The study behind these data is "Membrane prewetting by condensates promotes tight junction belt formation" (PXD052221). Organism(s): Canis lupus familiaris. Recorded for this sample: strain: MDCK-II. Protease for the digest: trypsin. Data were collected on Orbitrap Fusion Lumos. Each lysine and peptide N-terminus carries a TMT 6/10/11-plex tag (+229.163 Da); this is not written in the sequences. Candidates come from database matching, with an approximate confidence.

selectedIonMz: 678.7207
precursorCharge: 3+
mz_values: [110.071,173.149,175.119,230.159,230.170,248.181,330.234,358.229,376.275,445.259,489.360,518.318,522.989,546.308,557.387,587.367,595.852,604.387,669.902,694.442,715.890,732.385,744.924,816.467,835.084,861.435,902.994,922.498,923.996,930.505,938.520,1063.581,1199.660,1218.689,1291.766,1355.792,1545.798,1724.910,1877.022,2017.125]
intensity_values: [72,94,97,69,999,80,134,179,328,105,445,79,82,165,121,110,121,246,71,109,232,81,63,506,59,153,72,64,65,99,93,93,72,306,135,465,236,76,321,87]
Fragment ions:
m/z 230.170: cleaved tag
m/z 816.467: y5
m/z 489.360: y2
m/z 376.275: y1
m/z 1218.689: b6
m/z 604.387: y3
m/z 1545.798: b9
m/z 715.890: b8++
m/z 358.229: b1
m/z 546.308: b3
m/z 861.435: b5
m/z 330.234: a1
m/z 587.367: y6++
m/z 445.259: b2
m/z 732.385: b4
m/z 518.318: a3
m/z 744.924: y8++
Hits: {"QSTWEKPDDLK": "near certain"}
Mods: only the fixed ones
Backbone bonds with an ion: 9 of 10
Order not shown by the fragments: P7-D8